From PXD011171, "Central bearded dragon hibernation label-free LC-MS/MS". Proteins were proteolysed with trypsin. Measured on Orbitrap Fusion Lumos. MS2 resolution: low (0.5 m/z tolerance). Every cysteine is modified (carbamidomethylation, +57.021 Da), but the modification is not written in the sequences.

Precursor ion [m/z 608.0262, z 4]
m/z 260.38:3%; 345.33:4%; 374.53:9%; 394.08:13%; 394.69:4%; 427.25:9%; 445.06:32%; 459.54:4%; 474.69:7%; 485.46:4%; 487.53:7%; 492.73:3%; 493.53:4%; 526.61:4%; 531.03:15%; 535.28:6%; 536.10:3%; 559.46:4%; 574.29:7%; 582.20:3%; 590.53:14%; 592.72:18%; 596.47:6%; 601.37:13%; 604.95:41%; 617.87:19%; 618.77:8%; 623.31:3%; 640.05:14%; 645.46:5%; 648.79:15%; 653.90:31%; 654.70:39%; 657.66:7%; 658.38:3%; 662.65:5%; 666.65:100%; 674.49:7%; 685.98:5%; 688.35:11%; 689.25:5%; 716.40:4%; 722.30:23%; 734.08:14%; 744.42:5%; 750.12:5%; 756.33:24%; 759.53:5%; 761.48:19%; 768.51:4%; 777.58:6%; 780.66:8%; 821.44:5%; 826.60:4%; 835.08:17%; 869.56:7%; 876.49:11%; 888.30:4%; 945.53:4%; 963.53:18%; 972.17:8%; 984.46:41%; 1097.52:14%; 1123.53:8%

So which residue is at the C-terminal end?
Lysine (K)

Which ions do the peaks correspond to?
mz,ion
487.53,y4
601.37,y5
761.48,y6
876.49,y7
963.53,y8
1123.53,y9
674.49,b5
531.03,b8^2+
653.90,b10^2+
734.08,b11^2+
777.58,b12^2+
835.08,b13^2+
972.17,b15^2+
744.42,y6-NH3
945.53,y8-H2O

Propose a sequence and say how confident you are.
  DKHRHPECFVCSDCNINLK: 99%

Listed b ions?
b5, b8, b10, b11, b12, b13 and b15.

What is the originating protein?
PDZ and LIM domain protein 3 (PDLIM3, A0A6J0UD35), residues 309 to 327.